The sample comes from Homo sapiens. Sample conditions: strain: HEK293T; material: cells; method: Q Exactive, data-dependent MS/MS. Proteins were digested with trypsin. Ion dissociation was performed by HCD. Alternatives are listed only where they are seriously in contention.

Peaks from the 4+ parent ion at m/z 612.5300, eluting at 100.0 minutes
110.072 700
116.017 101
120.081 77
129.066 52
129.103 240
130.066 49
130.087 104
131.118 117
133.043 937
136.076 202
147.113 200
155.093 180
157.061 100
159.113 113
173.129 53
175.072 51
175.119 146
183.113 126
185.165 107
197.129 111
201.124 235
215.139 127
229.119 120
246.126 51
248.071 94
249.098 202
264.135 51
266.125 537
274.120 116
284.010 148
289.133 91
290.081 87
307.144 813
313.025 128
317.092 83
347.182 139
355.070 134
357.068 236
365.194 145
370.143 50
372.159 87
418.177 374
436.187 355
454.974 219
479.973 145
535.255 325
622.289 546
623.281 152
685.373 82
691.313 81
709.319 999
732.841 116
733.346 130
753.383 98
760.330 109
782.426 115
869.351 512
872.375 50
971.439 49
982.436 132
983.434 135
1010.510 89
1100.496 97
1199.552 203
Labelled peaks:
110.07,H immonium
129.10,y1-H2O
130.09,y1-NH3
133.04,C(cam) immonium
147.11,y1
157.06,internal SS-H2O
175.07,internal SS
201.12,internal EV-CO
229.12,internal EV
246.13,internal LC[Carbamidomethyl]-CO
248.07,internal C[Carbamidomethyl]S
249.10,b2-NH3
266.13,b2
274.12,internal LC[Carbamidomethyl]
289.13,y2-H2O
290.08,internal EC[Carbamidomethyl]
307.14,y2
347.18,b3-H2O
365.19,b3
418.18,y3-H2O
436.19,y3
535.26,y4
622.29,y5
691.31,y6-H2O
709.32,y6
732.84,b12 2+
733.35,b12 2+ isotope
869.35,y7
982.44,y8
983.43,y8 isotope
Candidate sequences:
#1 HQVLNDRDEEVELC[Carbamidomethyl]SSVEC[Carbamidomethyl]K picked at isotope +1, fairly high
Modified residues: carbamidomethylation on C14 and carbamidomethylation on C19
Formula: C98H160N30O39S2
Calculated mass: 2445.0900 Da
Share of listed intensity explained: 69%
Bonds covered: 10 of 19
Precursor neutral mass: 2446.091 Da (M+1 peak)
Residues whose order the peaks leave open: H1-Q2, L4-E12